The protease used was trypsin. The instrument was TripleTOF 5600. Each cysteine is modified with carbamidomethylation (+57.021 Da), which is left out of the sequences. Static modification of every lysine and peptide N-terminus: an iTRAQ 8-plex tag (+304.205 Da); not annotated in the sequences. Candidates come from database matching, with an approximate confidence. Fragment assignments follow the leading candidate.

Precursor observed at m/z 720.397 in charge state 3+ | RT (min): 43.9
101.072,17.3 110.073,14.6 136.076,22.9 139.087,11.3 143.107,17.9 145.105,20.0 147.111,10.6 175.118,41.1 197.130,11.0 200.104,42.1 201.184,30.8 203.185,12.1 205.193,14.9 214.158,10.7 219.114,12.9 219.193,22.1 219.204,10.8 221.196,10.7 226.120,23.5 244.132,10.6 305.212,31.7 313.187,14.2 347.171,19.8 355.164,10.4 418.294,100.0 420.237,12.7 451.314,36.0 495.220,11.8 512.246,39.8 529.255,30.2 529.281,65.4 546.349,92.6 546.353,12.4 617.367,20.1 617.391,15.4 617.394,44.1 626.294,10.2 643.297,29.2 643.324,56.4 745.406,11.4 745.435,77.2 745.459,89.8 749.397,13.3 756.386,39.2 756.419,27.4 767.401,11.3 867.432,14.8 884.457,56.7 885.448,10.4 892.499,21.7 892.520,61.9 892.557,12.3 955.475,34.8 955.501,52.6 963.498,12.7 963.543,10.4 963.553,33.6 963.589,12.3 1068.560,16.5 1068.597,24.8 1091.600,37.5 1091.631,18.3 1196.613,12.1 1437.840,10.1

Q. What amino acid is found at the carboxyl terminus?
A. Residue: arginine (R).

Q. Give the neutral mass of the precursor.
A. 2158.169 Da, which is the difference m/z − 1.00728 multiplied by 3.

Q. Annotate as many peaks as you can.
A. y1 at 175.118, y4 at 529.281, y5 at 643.324, y6 at 756.386, y7 at 884.457, y8 at 955.501, y9 at 1068.597, b1 at 418.294, b2 at 546.353, b3 at 617.394, b4 at 745.459, b5 at 892.520, b6 at 963.553, b7 at 1091.600, y4-17 at 512.246, y5-17 at 626.294, y7-17 at 867.432, int QA at 200.104, int FA at 219.114, int PQ at 226.120, int AQL at 313.187, int AQF at 347.171, immonium Q at 101.072, whole tag at 305.212

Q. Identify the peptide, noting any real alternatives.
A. {"IQAQFAQLAQLNPQER": "firm"}